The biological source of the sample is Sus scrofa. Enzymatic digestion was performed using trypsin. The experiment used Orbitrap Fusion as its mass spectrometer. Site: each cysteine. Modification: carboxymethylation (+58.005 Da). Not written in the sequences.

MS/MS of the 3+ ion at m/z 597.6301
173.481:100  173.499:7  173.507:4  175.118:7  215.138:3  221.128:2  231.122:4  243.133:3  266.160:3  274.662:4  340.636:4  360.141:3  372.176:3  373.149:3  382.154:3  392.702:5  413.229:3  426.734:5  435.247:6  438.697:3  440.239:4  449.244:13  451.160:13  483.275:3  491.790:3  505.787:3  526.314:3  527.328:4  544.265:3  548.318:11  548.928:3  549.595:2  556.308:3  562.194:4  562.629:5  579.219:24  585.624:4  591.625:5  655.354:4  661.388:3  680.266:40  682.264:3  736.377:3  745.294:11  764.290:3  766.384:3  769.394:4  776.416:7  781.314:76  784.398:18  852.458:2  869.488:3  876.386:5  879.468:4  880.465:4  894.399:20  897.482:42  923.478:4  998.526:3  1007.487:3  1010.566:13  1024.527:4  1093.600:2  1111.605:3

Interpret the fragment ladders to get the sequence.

In neutral form, the 3+ precursor at m/z 597.6301 has a mass of 1789.868 Da.

y ladder from the C-terminus, baseline water + proton = 19.018:
y1 175.118: +156.100 = R
y3 451.160: +276.042 = maybe C(+58.01) + D; order not shown
y4 579.219: +128.059 = Q
y5 680.266: +101.047 = T
y6 781.314: +101.048 = T
y7 894.399: +113.085 = L/I
y8 1007.487: +113.088 = L/I
MH+ minus the last y ion: 783.39 = an unassigned stretch

b series, reading in from the N-terminus, initial value a proton (1.007):
b2 266.160: +265.153 = maybe H + K; order not shown
b3 413.229: +147.069 = F
b4 526.314: +113.085 = L/I
b5 655.354: +129.040 = E
b6 784.398: +129.044 = E
b7 897.482: +113.084 = L/I
b8 1010.566: +113.084 = L/I
b9 1111.605: +101.039 = T

The steps fix <265.153>FLEELLTTQ<276.042>R, where a mass stands for residues that they leave open. L = Leu or Ile.

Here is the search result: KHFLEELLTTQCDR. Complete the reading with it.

Gap 265.153 -> KH (265.154)
Gap 276.042 -> C[+58.0055]D (276.042)
Its calculated mass is 1789.867 Da, and the precursor gives 1789.868.

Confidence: 0.99
Annotation:
mz,ion
175.12,y1
215.14,LT internal
243.13,LE internal
266.16,b2
340.64,y5++
372.18,LEE internal
382.15,y6-H2O++
392.70,b6++
413.23,b3
438.70,y7-H2O++
440.24,b7-H2O++
449.24,b7++
451.16,y3
505.79,b8++
526.31,b4
556.31,b9++
562.19,y4-NH3
579.22,y4
591.63,precursor-H2O+++
655.35,b5
680.27,y5
764.29,y6-NH3
766.38,b6-H2O
781.31,y6
784.40,b6
869.49,a7
876.39,y7-H2O
879.47,b7-H2O
880.47,b7-H2O M+1
894.40,y7
897.48,b7
1007.49,y8
1010.57,b8
1093.60,b9-H2O
1111.61,b9
Another precursor seems to contribute: GITFDSGGISIK (2+), giving y7 661.39, y8 776.42, y9 923.48, y10 1024.53